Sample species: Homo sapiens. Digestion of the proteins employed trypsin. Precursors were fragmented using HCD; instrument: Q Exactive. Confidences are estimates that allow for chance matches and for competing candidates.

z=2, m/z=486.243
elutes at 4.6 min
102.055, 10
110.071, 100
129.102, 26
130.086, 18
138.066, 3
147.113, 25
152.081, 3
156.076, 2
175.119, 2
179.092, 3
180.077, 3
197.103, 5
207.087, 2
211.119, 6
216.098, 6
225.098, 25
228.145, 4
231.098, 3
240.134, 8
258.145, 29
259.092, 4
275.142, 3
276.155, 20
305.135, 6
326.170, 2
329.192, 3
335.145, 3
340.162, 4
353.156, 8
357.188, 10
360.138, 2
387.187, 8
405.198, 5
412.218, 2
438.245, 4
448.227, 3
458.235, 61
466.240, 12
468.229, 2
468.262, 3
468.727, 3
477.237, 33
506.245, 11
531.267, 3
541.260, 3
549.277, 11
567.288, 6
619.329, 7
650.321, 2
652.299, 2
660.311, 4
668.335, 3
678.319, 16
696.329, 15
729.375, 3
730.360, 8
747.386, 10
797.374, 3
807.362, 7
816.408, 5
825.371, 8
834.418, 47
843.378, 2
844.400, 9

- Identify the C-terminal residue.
  It is lysine (K).

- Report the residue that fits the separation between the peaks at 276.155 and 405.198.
  A difference of 129.043 is observed; it matches glutamate (E), residue mass 129.043.

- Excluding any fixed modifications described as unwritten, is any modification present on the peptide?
  No modification to report.

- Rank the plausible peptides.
  HSQLTEEK
ID confidence: confident, 99%

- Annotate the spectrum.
  102.055: imm E, 110.071: imm H, 129.102: y1-H2O, 130.086: y1-NH3, 147.113: y1, 197.103: a2, 207.087: b2-H2O, 216.098: internal SQ, 225.098: b2, 231.098: internal TE, 258.145: y2-H2O, 259.092: internal EE, 275.142: b5-H2O(2+), 276.155: y2, 335.145: b3-H2O, 353.156: b3, 360.138: internal TEE, 387.187: y3-H2O, 405.198: y3, 438.245: a4, 448.227: b4-H2O, 466.240: b4, 477.237: parent-H2O(2+), 506.245: y4, 549.277: b5-H2O, 567.288: b5, 619.329: y5, 668.335: a6, 678.319: b6-H2O, 696.329: b6, 729.375: y6-H2O, 730.360: y6-NH3, 747.386: y6, 797.374: a7, 807.362: b7-H2O, 816.408: y7-H2O, 825.371: b7, 834.418: y7

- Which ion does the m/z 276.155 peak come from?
  That's y2 at m/z 276.155, in other words the last 2 residues (EK), charge 1+.

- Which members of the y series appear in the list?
  y1, y2, y3, y4, y5, y6 and y7.

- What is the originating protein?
  Myosin-11 (MYH11, P35749), residues 882 to 889.

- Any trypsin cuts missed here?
  Zero.